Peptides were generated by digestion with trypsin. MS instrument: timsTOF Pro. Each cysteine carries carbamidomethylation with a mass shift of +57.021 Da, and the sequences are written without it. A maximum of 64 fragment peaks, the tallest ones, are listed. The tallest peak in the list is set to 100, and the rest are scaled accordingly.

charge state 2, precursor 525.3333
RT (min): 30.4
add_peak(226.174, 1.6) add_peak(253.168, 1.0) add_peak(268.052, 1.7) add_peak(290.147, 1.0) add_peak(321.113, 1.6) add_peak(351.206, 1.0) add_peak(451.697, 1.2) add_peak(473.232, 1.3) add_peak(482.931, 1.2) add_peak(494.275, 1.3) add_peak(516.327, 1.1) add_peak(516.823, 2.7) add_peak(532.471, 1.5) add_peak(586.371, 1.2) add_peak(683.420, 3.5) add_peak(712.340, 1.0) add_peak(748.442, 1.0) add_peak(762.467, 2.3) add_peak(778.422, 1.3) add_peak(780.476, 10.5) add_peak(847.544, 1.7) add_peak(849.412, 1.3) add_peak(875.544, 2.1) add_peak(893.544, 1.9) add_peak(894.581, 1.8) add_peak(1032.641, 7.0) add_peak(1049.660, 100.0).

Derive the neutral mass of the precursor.
1048.652 Da, from (m/z − 1.00728) × 2.

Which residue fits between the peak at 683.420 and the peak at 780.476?
The interval measures 97.056 and matches proline (P), residue mass 97.053.

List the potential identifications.
RLPPLNALR (0.99)

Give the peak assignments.
1049.660: p
780.476: y7
683.420: y6
516.823: p-17(2+)
762.467: b7
875.544: b8
893.544: y8
586.371: y5
516.327: p-18(2+)
253.168: b2-17

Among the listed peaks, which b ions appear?
b7 and b8.

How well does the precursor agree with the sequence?
Since the calculated m/z is 525.3326, the error works out to +1.4 ppm.

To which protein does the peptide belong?
LysR-family transcriptional regulator (CCNA_01174, A0A0H3C7A7), residues 9 to 17.

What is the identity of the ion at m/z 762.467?
m/z 762.467 is identified as b7, representing the first 7 residues (RLPPLNA), charge 1+.